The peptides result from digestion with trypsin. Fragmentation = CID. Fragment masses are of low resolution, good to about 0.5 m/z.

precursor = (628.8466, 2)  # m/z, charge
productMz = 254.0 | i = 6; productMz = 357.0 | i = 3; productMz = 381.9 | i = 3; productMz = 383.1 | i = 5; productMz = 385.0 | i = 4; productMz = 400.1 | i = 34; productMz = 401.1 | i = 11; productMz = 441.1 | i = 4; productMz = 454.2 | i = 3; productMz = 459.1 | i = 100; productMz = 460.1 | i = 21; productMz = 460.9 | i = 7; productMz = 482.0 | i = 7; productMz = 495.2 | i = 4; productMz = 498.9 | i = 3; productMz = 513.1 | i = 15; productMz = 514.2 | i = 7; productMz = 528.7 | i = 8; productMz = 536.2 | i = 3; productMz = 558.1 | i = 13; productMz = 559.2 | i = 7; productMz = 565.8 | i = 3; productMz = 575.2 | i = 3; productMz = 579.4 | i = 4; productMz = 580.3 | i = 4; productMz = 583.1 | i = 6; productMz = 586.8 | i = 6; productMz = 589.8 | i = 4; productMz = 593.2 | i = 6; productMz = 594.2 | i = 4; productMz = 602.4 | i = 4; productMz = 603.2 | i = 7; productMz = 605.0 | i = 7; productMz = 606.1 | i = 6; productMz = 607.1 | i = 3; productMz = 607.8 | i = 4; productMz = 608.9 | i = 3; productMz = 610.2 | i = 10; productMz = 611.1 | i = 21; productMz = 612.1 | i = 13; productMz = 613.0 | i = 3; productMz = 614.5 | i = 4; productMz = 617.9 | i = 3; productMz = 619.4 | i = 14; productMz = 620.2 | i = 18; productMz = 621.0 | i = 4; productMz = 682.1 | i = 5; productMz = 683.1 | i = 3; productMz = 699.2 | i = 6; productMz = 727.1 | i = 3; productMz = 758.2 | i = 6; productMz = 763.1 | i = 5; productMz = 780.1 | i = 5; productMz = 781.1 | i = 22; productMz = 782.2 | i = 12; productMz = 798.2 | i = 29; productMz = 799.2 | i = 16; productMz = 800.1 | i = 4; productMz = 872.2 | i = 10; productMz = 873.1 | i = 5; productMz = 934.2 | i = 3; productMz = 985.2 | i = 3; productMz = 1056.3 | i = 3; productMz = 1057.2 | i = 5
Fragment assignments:
| m/z | ion |
|---|---|
| 459.1 | y_5+ |
| 558.1 | y_6+ +V |
| 758.2 | y_8+ +EA |
| 872.2 | y_9+ +N |
| 1056.3 | y_11+ +AL |
| 528.7 | y_11++ |
| 385.0 | b_4+ |
| 699.2 | b_7+ +NEA |
| 798.2 | b_8+ +V |
| 441.1 | y_5-H2O+ |
| 254.0 | b_3-H2O+ |
| 482.0 | b_5-NH3+ |
| 610.2 | b_6-H2O+ |
| 682.1 | b_7-NH3+ |
| 781.1 | b_8-NH3+ |
| 357.0 | a_4+ |
| 611.1 | b_6-NH3+ or y_7-H2O+ |
| 460.1 | y_5+ M+1 |
| 782.2 | b_8-NH3+ M+1 |
| 799.2 | b_8+ M+1 |
| 873.1 | y_9+ M+1 |
Match: VTALNEAVPGSAK
Confidence: confident
Modified residues: none | Elemental formula: C54H93N15O19 | Mass error: +1.1 ppm | Backbone bonds with an ion: 5 of 12 | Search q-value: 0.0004 | Neutral mass: 1255.679 Da